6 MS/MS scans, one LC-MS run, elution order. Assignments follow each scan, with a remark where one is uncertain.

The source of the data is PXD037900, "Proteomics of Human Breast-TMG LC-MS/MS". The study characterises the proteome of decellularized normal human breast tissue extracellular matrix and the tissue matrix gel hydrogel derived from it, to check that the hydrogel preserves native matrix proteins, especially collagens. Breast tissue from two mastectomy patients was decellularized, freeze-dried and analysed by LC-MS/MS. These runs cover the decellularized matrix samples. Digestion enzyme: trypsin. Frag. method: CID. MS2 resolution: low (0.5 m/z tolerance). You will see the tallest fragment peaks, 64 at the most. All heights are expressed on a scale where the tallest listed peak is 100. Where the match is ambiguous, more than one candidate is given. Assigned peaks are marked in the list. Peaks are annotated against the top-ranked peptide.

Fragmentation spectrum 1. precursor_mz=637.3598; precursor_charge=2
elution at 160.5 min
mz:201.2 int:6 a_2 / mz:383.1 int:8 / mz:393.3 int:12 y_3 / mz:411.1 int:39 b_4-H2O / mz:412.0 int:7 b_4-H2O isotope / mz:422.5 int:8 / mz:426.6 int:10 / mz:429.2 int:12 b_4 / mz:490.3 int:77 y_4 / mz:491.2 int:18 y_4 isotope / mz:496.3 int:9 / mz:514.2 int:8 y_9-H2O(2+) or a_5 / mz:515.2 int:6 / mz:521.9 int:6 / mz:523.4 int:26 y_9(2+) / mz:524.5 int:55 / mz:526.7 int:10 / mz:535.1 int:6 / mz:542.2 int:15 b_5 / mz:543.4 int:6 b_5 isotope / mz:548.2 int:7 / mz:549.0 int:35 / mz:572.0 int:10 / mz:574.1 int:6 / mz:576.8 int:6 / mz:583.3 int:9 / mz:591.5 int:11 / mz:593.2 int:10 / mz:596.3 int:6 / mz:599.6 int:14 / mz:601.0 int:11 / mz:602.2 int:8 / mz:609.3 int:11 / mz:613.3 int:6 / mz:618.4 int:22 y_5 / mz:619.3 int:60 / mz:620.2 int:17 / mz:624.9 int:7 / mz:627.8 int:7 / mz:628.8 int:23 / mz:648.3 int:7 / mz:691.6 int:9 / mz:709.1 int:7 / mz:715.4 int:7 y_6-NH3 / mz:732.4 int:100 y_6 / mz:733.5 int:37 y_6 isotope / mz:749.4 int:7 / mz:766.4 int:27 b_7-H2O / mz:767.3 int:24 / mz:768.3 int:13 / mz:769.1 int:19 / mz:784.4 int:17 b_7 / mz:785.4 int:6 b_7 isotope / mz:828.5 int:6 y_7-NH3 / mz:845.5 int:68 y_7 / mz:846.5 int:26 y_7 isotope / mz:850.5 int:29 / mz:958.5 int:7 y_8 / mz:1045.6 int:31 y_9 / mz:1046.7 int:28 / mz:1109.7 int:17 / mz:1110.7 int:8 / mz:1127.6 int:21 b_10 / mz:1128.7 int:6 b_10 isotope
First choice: EVSLLNQPFVK
How sure: 99%
Theoretical neutral mass: 1272.7078 Da

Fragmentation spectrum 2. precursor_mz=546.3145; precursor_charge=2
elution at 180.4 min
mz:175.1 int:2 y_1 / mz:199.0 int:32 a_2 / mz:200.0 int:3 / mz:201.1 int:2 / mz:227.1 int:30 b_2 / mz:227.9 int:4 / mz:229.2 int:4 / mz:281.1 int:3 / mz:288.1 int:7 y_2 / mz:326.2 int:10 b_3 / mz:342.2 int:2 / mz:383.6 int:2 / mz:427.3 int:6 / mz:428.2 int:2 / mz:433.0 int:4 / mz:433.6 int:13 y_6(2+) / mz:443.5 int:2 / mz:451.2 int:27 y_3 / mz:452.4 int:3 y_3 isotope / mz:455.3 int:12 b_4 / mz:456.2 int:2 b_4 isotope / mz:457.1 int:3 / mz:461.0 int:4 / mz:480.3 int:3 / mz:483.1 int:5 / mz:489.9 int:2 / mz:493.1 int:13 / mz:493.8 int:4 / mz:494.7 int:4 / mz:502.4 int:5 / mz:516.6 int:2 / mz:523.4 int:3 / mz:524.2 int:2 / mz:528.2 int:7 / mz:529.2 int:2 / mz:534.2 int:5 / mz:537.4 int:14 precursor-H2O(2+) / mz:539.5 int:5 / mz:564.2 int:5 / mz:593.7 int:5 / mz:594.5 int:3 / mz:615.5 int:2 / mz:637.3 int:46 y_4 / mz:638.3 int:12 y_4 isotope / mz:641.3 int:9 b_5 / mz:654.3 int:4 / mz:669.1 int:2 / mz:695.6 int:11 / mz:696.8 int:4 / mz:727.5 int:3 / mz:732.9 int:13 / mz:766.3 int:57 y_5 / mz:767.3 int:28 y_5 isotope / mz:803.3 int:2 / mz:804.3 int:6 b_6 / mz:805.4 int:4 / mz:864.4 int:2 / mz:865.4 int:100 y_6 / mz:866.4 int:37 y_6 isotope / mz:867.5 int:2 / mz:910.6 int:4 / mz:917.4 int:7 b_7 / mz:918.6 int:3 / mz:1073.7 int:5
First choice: LLVEWYLR
How sure: 99%
Theoretical neutral mass: 1090.6175 Da

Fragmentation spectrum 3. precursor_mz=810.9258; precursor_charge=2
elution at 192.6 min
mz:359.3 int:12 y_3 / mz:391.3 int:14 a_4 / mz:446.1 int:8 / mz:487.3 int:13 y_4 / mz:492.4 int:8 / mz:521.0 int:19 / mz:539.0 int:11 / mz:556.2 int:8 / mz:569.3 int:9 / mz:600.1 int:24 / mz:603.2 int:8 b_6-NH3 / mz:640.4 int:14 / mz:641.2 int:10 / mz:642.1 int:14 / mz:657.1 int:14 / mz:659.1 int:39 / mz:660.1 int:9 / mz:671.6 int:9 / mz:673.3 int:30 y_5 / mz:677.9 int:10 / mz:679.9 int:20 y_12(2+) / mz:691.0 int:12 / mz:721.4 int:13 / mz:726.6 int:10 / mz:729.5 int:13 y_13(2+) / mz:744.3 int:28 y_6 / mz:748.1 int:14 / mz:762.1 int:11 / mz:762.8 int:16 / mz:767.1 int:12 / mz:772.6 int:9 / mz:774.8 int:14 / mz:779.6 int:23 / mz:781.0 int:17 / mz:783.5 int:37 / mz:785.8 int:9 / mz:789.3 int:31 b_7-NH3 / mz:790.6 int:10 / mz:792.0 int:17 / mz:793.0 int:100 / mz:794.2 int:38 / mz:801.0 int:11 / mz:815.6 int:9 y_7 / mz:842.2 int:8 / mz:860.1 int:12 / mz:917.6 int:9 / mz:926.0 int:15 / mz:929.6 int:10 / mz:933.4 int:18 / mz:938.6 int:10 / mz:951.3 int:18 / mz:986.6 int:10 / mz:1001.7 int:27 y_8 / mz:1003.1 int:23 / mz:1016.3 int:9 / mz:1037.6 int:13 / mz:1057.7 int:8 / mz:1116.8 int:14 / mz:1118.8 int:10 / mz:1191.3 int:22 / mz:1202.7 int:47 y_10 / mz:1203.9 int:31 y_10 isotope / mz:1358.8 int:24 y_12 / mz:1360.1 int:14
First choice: YVGVSNWAAWQIVK
How sure: 98%
Theoretical neutral mass: 1619.8460 Da

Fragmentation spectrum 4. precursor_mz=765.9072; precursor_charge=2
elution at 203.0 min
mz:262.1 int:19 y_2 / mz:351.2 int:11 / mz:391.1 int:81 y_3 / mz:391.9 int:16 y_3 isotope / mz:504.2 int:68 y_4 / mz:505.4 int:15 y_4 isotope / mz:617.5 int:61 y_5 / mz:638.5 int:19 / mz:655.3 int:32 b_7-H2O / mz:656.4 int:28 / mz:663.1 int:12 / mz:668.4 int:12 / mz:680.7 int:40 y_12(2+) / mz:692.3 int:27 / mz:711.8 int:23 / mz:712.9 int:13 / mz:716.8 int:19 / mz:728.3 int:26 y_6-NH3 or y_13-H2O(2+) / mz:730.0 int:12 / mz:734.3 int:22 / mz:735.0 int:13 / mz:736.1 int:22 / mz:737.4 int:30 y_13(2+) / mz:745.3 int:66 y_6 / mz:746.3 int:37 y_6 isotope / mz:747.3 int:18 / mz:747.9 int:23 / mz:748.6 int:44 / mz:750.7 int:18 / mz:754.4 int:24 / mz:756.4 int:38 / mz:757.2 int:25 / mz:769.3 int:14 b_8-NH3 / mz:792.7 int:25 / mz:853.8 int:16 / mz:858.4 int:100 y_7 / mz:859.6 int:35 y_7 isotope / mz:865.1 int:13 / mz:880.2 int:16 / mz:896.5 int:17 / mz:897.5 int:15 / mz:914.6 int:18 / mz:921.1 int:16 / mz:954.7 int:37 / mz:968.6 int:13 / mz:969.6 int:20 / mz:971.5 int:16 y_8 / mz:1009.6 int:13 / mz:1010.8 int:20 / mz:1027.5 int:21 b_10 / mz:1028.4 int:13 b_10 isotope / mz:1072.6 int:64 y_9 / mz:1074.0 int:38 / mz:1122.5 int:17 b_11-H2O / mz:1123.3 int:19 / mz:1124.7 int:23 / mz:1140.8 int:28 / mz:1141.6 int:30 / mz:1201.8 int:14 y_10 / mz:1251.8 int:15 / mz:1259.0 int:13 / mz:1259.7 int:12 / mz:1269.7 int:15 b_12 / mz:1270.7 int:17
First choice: GNTGETLLQLLESR
How sure: 99%
Theoretical neutral mass: 1529.8049 Da

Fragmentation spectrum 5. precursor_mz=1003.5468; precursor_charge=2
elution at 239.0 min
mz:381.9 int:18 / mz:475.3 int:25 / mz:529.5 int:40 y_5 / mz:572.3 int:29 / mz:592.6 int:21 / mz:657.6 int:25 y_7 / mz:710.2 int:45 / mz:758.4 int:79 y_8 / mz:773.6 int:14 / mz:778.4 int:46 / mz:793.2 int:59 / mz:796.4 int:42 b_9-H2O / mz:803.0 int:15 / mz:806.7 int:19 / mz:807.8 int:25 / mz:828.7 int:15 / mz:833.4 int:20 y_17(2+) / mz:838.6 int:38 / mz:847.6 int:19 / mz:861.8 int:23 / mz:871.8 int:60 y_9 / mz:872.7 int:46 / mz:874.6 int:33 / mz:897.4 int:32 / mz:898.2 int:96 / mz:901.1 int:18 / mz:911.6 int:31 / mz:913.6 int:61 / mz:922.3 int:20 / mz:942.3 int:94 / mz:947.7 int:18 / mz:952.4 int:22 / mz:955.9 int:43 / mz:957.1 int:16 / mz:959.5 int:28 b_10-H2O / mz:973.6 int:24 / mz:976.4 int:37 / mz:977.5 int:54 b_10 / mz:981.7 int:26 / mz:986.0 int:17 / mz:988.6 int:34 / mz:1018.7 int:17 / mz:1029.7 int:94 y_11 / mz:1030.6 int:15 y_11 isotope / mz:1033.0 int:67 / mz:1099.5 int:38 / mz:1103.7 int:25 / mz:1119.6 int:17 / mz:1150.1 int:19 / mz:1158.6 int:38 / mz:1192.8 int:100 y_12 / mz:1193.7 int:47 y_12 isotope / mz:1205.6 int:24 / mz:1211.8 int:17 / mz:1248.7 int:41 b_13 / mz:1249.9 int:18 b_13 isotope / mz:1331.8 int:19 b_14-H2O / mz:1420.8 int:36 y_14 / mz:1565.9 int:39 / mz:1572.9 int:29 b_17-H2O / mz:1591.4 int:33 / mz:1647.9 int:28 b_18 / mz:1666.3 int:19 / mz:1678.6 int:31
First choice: VIAGTGSDIYSAITGAIGALR
How sure: 99%
Theoretical neutral mass: 2005.0844 Da

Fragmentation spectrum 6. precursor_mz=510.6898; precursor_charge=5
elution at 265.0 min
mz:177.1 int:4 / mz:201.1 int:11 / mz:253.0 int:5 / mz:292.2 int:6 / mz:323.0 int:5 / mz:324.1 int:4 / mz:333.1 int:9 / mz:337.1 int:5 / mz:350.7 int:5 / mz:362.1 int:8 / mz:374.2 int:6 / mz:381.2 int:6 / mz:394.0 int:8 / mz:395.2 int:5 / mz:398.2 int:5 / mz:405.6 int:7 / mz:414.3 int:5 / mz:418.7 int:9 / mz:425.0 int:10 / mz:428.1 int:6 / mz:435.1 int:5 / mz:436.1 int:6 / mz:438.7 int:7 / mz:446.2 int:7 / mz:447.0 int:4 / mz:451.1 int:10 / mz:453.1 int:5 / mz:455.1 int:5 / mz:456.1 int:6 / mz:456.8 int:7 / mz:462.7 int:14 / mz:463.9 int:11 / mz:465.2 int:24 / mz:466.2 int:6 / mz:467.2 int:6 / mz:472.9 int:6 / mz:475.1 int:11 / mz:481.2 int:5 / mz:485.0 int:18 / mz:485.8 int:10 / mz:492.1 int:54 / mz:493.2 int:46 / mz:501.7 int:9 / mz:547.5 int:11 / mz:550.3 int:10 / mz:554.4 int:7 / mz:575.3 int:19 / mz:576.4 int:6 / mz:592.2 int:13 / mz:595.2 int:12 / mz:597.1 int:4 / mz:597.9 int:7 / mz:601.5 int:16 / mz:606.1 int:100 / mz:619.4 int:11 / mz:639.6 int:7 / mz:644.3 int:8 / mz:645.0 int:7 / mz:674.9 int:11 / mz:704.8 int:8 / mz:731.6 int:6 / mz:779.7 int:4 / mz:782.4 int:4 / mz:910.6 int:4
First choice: no confident match